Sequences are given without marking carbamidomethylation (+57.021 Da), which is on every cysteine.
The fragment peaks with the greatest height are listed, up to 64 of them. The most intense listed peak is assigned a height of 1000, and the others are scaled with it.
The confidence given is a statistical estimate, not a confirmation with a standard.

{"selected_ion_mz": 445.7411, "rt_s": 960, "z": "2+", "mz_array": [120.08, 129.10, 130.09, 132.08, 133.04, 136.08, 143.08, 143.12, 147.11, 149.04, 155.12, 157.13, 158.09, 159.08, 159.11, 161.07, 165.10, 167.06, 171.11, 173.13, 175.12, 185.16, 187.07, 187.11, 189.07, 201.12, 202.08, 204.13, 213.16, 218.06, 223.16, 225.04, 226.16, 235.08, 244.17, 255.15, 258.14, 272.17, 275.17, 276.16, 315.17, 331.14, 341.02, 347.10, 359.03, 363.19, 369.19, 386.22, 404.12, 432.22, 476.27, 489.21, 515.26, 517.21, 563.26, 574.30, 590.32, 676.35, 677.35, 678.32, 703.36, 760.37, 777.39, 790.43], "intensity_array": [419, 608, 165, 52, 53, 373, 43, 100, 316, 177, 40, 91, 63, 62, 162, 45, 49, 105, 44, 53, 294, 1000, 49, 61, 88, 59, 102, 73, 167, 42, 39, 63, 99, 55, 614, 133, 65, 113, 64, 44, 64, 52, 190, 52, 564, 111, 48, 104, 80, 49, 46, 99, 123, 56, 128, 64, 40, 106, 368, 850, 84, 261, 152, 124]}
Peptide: LVYENPR [99%]
Modified residues: none | Chemical formula: C40H63N11O12 | Explained intensity: 37% | Backbone bonds with an ion: 6 of 6 | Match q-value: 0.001
Fragment assignments: a2 185.16; y5 678.32; imm. Y 136.08; y1 175.12; y6-17 760.37; b2 213.16; y6 777.39; y2-17 255.15; y4 515.26; y2 272.17; y3 386.22; y1-17 158.09; y3-17 369.19

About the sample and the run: Proteolysis: trypsin. The instrument in this experiment was Q Exactive HF; ions were fragmented by HCD.